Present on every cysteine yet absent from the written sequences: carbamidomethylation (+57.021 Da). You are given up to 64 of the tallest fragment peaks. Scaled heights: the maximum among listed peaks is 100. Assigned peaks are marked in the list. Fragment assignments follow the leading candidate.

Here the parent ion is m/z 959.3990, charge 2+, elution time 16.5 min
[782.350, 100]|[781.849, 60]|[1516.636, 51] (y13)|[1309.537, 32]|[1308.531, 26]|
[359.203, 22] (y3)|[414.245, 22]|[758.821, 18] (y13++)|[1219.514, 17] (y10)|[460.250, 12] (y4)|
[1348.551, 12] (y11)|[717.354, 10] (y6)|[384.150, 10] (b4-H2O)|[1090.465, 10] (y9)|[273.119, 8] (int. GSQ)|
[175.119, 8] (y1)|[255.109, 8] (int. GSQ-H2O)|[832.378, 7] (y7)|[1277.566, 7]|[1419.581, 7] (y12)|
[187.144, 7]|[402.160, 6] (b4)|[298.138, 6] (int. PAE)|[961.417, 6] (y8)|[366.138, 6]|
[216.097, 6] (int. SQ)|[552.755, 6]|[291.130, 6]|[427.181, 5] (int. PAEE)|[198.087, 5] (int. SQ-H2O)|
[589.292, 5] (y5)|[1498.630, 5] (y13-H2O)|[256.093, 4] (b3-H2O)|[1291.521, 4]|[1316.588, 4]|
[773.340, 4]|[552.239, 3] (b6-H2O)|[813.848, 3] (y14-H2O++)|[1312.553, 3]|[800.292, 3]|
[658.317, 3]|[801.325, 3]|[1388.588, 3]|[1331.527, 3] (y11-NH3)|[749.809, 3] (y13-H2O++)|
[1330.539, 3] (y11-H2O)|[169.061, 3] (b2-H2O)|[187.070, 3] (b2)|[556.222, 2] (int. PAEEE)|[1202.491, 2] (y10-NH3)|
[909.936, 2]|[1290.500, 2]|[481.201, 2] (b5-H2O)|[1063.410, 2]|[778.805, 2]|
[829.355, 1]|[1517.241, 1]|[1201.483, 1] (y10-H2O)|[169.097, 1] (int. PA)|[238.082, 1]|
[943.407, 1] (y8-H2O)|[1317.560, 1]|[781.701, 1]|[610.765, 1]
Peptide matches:
1. EGSQPAEEEEDQETPSR [99%]
Elemental formula: C75H116N22O37; Explained intensity: 47%; Bonds covered: 13 of 16; Protein match: Apoptotic chromatin condensation inducer in the nucleus (ACIN1, Q9UKV3); Residues: 241-257; Protein's organism: Homo sapiens; Neutral mass: 1916.783 Da; Order taken from the database: E1-G2, S3-Q4, P15-S16

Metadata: The sample material stems from Homo sapiens. Conditions of this sample: strain: LoVo. Fragmentation was done with HCD.